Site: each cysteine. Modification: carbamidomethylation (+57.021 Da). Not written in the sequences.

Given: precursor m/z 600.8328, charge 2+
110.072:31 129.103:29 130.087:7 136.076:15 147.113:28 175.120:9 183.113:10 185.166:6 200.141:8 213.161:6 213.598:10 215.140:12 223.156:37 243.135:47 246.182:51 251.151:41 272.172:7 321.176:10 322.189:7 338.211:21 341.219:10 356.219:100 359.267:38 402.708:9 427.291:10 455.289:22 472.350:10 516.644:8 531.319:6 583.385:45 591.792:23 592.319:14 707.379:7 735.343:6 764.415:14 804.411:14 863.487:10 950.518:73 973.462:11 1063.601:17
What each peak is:
175.120,y1
272.172,y2
764.415,y7
863.487,y8
950.518,y9
1063.601,y10
251.151,b2
223.156,a2
592.319,precursor-NH3++
110.072,immonium H
Match: HLSVGGIQHPR (0.99)
PTMs: none
Formula: C52H85N19O14
Theoretical neutral mass: 1199.6523 Da
Error: -1.1 ppm
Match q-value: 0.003
Organism: Danio rerio
Residues whose order the peaks leave open: G5-H9

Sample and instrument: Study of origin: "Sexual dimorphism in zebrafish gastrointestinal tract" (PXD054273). Sample: Danio rerio. Label-free proteomics of the zebrafish gastrointestinal tract to identify proteins underlying sexual dimorphism in digestion, absorption and drug metabolism. Sample details: material: gastrointestinal tract. Protease used: trypsin. Tandem mass spectra were obtained on Q Exactive HF by means of HCD fragmentation.